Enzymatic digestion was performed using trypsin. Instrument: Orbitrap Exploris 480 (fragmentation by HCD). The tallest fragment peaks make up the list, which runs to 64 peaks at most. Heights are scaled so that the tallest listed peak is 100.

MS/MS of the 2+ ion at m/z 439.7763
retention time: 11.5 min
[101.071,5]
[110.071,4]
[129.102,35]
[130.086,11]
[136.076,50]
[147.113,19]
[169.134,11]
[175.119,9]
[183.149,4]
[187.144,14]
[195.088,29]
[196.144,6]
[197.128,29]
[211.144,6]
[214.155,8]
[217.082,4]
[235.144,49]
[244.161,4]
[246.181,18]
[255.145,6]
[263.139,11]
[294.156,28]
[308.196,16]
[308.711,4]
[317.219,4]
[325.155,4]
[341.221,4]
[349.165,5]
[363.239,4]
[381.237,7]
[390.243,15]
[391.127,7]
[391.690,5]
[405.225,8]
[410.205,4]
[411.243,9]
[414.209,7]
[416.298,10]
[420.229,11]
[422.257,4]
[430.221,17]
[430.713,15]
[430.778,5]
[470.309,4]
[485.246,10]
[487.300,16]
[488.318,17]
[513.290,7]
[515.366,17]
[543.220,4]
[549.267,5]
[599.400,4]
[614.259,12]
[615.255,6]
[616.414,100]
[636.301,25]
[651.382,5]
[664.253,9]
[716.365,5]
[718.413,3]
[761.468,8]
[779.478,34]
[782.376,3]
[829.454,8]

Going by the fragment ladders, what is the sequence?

In neutral form, the 2+ precursor at m/z 439.7763 has a mass of 877.538 Da.

y fragments, read from the C-terminus, starting with one water and one proton (19.018):
y1 147.113: +128.095 = K
y3 416.298: +269.185 = perhaps L/I + R (order unknown)
y4 515.366: +99.068 = V
y5 616.414: +101.048 = T
y6 779.478: +163.064 = Y
Subtracting the last y ion from MH+: 99.07 = V

These singly charged ions give only part of the sequence: VYTV(269.185 Da)K.

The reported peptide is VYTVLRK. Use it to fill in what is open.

LR weighs 269.185, for the gap of 269.185.
Whole peptide: calculated 877.539 Da, measured 877.538.

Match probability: 99%
Fragment matches:
* 147.113 = y1
* 416.298 = y3
* 515.366 = y4
* 616.414 = y5
* 308.711 = y5(2+)
* 779.478 = y6
* 390.243 = y6(2+)
* 263.139 = b2
* 129.102 = y1-H2O
* 130.086 = y1-NH3
* 761.468 = y6-H2O
* 381.237 = y6-H2O(2+)
* 235.144 = a2
* 470.309 = int. TVLR
* 136.076 = immonium Y